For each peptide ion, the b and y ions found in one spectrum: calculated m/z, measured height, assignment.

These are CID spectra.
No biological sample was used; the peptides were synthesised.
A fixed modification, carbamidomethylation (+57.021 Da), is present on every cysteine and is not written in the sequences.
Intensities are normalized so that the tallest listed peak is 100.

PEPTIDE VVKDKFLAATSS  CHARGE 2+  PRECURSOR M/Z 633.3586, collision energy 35
  193.082=5 (y2)
  199.144=6 (b2)
  294.130=9 (y3)
  327.239=3 (b3)
  365.167=6 (y4)
  415.760=2 (b7(2+))
  436.204=10 (y5)
  442.266=11 (b4)
  451.279=4 (b8(2+))
  470.243=2 (y9(2+))
  486.797=10 (b9(2+))
  534.290=100 (y10(2+))
  537.321=55 (b10(2+))
  549.288=14 (y6)
  570.361=10 (b5)
  580.837=80 (b11(2+))
  583.824=9 (y11(2+))
  696.356=7 (y7)
  717.429=8 (b6)
  824.451=11 (y8)
  830.513=41 (b7)
  901.551=43 (b8)
  939.478=29 (y9)
  972.588=49 (b9)
  1067.573=27 (y10)
  1073.635=13 (b10)

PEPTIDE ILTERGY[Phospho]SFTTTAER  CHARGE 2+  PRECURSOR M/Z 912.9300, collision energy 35
  304.162=7 (y2)
  328.223=1 (b3)
  375.199=16 (y3)
  456.725=1 (y8(2+))
  457.266=1 (b4)
  476.246=24 (y4)
  577.294=31 (y5)
  578.240=8 (y9(2+))
  606.750=2 (y10(2+))
  613.367=36 (b5)
  624.787=4 (b10(2+))
  670.388=13 (b6)
  675.310=2 (b11(2+))
  678.342=31 (y6)
  684.801=100 (y11(2+))
  749.322=7 (y12(2+))
  799.846=69 (y13(2+))
  825.410=22 (y7)
  825.874=13 (b14(2+))
  856.388=25 (y14(2+))
  1000.450=4 (b8)
  1147.518=18 (b9)
  1155.472=12 (y9)
  1212.493=66 (y10)
  1248.566=6 (b10)
  1349.614=5 (b11)
  1368.594=2 (y11)
  1450.661=2 (b12)
  1521.698=5 (b13)
  1598.685=3 (y13)
  1650.741=38 (b14)

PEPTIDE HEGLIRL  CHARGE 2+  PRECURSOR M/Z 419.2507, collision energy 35
  132.102=3 (y1)
  267.109=46 (b2)
  288.203=10 (y2)
  324.130=2 (b3)
  353.703=19 (b6(2+))
  401.287=30 (y3)
  437.214=5 (b4)
  514.371=4 (y4)
  550.298=3 (b5)
  571.393=100 (y5)
  700.435=47 (y6)
  706.399=2 (b6)

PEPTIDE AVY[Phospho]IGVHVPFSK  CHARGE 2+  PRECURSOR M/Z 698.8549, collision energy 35
  234.145=6 (y2)
  357.700=2 (y6(2+))
  381.213=4 (y3)
  407.235=1 (y7(2+))
  414.142=53 (b3)
  435.745=2 (y8(2+))
  460.225=9 (b8(2+))
  478.266=100 (y4)
  492.287=1 (y9(2+))
  527.227=12 (b4)
  577.334=18 (y5)
  582.286=2 (b10(2+))
  584.248=10 (b5)
  613.802=56 (y10(2+))
  625.802=2 (b11(2+))
  663.336=9 (y11(2+))
  683.316=15 (b6)
  714.393=22 (y6)
  813.462=10 (y7)
  820.375=27 (b7)
  870.483=62 (y8)
  919.444=92 (b8)
  983.567=36 (y9)
  1016.497=3 (b9)
  1163.565=14 (b10)
  1226.597=14 (y10)
  1250.597=4 (b11)

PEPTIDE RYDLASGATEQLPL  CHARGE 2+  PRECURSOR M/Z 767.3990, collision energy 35
  229.155=20 (y2)
  342.239=5 (y3)
  468.233=2 (b9(2+))
  470.297=1 (y4)
  548.283=3 (b4)
  596.783=9 (b11(2+))
  599.340=2 (y5)
  619.320=10 (b5)
  653.325=41 (b12(2+))
  700.388=5 (y6)
  701.852=19 (b13(2+))
  706.352=7 (b6)
  828.446=2 (y8)
  834.410=10 (b8)
  915.478=7 (y9)
  935.458=4 (b9)
  986.515=3 (y10)
  1064.501=5 (b10)
  1192.559=12 (b11)
  1305.643=100 (b12)